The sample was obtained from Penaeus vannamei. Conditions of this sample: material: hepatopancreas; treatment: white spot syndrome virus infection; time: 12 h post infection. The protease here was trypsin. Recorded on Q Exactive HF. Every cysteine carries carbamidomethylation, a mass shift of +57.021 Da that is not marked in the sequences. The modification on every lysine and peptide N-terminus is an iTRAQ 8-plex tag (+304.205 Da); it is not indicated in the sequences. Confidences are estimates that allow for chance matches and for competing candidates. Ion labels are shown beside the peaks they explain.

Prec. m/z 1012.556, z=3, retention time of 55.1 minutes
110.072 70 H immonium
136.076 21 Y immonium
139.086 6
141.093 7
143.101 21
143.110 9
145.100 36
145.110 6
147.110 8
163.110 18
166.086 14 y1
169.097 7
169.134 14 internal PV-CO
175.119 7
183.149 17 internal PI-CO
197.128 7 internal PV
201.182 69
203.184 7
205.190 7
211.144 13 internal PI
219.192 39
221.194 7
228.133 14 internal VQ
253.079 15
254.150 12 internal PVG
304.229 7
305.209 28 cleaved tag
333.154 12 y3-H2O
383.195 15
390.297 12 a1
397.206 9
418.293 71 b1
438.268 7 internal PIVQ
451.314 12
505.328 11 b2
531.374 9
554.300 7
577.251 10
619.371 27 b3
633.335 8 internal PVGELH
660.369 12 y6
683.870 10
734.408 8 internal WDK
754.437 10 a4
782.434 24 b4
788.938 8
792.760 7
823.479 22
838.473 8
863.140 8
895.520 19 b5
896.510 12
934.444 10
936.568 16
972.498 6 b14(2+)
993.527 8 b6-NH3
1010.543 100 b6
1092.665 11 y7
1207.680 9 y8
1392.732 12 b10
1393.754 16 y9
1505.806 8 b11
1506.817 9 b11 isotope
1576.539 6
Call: LSNYLDPVGELHWDKPIVQGF
Confidence: very high, 99%
Modifications: only the fixed ones
Elemental formula: C128[13C]14H215N33[15N]2O38
Calculated mass: 3034.6378 Da
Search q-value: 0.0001
Neutral mass: 3034.646 Da
Residues the ladder does not order: P7-E10, P16-G20